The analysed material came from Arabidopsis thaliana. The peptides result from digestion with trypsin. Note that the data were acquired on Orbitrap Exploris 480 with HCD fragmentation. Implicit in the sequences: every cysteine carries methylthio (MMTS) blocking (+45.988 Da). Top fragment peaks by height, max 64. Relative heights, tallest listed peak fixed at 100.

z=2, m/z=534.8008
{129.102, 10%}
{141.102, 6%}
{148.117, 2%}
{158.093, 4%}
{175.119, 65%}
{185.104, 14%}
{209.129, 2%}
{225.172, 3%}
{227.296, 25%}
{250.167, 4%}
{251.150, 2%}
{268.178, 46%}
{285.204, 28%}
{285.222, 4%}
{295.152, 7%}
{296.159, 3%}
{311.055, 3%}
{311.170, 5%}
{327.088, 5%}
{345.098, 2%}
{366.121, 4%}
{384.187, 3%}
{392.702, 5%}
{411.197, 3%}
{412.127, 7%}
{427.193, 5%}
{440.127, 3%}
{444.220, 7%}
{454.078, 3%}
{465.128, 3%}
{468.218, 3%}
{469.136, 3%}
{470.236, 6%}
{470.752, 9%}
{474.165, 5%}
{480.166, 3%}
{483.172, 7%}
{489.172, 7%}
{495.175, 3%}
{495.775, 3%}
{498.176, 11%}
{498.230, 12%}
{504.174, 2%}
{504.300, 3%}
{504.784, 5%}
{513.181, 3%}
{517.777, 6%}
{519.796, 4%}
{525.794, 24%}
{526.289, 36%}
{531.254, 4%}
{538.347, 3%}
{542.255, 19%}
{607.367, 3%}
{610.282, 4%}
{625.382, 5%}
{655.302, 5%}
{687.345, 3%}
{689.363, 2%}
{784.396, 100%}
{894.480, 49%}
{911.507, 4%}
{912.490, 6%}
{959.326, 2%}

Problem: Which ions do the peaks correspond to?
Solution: y8 = 784.396, y1 = 175.119, b9 = 894.480, b2-NH3 = 268.178, precursor-NH3^2+ = 526.289, b2 = 285.204, precursor-H2O^2+ = 525.794, y9^2+ = 470.752, y4 = 444.220, b6 = 625.382, y8^2+ = 392.702, y4-NH3 = 427.193, y1-NH3 = 158.093, y5 = 531.254, y8-NH3^2+ = 384.187, b6-H2O = 607.367, b5 = 538.347, y7 = 687.345

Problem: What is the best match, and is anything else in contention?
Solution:
- KRPGVSPGDR - firm

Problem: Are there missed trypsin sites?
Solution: 1, on the C-terminal side of K1.

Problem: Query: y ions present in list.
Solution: y1, y4, y5, y7, y8 and y9.

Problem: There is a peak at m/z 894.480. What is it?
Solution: m/z: 894.480 | Ion: b9 | Description: the first 9 residues (KRPGVSPGD), charge 1+

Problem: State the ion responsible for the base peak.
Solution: m/z 784.396 represents y8, namely the last 8 residues (PGVSPGDR), charge 1+.